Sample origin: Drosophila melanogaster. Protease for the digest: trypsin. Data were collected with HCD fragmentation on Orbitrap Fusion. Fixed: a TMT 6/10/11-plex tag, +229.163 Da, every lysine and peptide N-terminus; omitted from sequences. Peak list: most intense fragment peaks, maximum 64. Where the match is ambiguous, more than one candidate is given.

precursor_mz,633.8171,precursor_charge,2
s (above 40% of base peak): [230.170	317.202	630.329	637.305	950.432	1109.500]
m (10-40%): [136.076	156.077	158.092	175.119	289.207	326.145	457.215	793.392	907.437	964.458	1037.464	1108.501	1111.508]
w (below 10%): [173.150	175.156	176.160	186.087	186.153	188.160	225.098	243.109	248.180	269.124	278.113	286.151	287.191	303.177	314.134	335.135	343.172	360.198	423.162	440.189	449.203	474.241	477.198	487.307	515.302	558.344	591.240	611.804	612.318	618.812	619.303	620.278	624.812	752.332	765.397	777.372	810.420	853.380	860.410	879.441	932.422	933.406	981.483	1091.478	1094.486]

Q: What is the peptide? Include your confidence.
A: SPTDYNGQR, probability 99%

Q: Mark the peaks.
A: y1 = 175.119, y2 = 303.177, y3 = 360.198, y4 = 474.241, y5 = 637.305, y6 = 752.332, y7 = 853.380, y8 = 950.432, b1 = 317.202, b3 = 515.302, b4 = 630.329, b5 = 793.392, b6 = 907.437, b7 = 964.458, y1-NH3 = 158.092, y2-NH3 = 286.151, y3-NH3 = 343.172, y4-NH3 = 457.215, y5-NH3 = 620.278, y8-H2O = 932.422, y8-NH3 = 933.406, b4-H2O = 612.318, a1 = 289.207, a3 = 487.307, a5 = 765.397, a6 = 879.441, precursor-H2O²⁺ = 624.812, GQ internal = 186.087, YN internal = 278.113, PTD internal = 314.134, YNG internal = 335.135, PTDY internal = 477.198, PTDYN internal = 591.240, imm(Y) = 136.076, whole tag = 230.170